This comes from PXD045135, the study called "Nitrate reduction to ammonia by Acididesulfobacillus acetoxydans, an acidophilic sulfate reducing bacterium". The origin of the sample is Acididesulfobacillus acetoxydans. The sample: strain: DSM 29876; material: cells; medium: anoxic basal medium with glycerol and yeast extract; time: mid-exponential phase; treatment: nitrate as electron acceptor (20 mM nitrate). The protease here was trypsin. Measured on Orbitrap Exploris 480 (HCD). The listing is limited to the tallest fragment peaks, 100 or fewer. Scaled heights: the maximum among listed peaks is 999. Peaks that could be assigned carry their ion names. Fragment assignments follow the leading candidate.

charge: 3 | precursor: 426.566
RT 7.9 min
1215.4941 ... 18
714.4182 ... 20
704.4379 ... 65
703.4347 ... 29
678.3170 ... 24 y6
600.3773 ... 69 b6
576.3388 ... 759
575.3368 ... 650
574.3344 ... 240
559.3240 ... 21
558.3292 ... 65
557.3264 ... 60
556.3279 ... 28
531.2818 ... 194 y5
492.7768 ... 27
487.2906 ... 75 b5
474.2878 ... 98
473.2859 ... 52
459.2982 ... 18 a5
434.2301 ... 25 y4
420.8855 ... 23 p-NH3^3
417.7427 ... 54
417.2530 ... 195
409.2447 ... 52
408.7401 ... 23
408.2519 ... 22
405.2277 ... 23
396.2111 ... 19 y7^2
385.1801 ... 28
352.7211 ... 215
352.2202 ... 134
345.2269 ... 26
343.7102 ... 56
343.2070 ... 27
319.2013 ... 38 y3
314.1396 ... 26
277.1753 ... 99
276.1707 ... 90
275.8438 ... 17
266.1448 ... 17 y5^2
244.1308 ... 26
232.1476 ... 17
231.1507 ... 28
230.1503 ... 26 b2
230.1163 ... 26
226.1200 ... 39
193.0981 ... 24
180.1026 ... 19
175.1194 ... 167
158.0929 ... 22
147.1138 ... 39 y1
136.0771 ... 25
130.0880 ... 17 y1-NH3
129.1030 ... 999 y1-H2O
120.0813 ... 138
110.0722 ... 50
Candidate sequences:
1) TKSGIIM[Oxidation]PDTAK [90%]
Modified residues: oxidation on M7
Formula: C54H96N14O19S
Theoretical neutral mass: 1276.6697 Da
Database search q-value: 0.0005
Protein match: Co-chaperonin GroES (groES, A0A8S0XB40)